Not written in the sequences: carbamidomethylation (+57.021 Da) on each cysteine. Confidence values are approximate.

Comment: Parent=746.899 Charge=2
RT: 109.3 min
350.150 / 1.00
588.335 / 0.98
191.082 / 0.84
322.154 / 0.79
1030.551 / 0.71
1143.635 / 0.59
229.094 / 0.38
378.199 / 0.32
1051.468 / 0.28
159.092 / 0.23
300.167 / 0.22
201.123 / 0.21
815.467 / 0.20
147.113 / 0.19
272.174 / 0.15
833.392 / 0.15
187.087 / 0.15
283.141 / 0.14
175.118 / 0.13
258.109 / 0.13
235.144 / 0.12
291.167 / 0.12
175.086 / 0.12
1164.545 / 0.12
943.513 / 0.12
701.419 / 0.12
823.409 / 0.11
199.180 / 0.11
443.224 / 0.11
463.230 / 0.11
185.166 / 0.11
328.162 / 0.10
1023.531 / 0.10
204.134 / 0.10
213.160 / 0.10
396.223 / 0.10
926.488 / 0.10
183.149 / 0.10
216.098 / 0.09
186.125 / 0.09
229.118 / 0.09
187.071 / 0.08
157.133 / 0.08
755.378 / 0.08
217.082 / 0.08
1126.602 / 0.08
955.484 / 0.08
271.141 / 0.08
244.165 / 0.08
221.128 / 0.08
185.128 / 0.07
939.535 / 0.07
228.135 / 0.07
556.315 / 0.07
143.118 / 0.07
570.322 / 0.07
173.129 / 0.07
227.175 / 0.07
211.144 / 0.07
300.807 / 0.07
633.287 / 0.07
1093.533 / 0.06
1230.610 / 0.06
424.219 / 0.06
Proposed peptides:
  YWLSQNLPISSGK | probable, 90%
Chemical formula: C69H105N17O20
Calculated mass: 1491.7722 Da
Intensity explained: 57%
Backbone bonds with an ion: 10 of 12
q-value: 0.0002
Protein's organism: Rattus norvegicus
Neutral mass: 1491.783 Da
Explained peaks:
b2 350.150
y6 588.335
a2 322.154
y10 1030.551
y11 1143.635
y4 378.199
Imm-W 159.092
int LS 201.123
y8 815.467
y1 147.113
y3 291.167
y9 943.513
y7 701.419
int LSQN 443.224
b3 463.230
y2 204.134
y9-NH3 926.488
int LP-CO 183.149
int SQ 216.098
y2-H2O 186.125
y11-NH3 1126.602
int NL 228.135
y6-H2O 570.322
int LS-CO 173.129
int LP 211.144

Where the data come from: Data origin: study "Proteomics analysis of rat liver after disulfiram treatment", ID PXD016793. The sample was obtained from Rattus norvegicus. Conditions of this sample: strain: Sprague-Dawley; material: liver; treatment: none (standard diet alone); dose: 0 mg/kg body weight; medium: standard diet; time: 12 weeks. The protein sample was treated with trypsin for digestion. Precursors were fragmented using HCD; instrument: Q Exactive.